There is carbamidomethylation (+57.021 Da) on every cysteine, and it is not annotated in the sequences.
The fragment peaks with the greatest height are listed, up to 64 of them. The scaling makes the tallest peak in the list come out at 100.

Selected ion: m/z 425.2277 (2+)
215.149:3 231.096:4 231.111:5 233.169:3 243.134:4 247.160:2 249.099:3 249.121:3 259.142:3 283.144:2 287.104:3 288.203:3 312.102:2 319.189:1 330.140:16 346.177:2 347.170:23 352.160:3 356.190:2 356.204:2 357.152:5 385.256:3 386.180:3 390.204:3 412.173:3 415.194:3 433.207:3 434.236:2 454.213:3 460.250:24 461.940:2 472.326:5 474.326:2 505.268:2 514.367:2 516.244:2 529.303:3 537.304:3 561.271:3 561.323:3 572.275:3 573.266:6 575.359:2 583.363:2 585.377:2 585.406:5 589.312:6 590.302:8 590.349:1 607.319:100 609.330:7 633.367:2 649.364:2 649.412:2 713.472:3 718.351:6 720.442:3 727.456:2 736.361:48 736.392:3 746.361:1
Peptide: LEFLGDR (99%)
Mass error: +1.9 ppm; Matched intensity: 60%; Bonds covered: 4 of 6; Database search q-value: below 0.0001; Organism: Brucella abortus
Ion assignments: 347.170 = y3 | 460.250 = y4 | 607.319 = y5 | 736.361 = y6 | 243.134 = b2 | 390.204 = b3 | 330.140 = y3-NH3 | 589.312 = y5-H2O | 718.351 = y6-H2O | 433.207 = internal FLGD

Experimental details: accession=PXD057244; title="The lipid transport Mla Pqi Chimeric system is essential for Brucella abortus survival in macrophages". The origin of the sample is Brucella abortus. Recorded for this sample: material: cell lysate; extract: Strep-tag affinity pull-down of MpcA (MagStrep XT beads). Proteins were subjected to digestion with trypsin. Run on timsTOF Pro.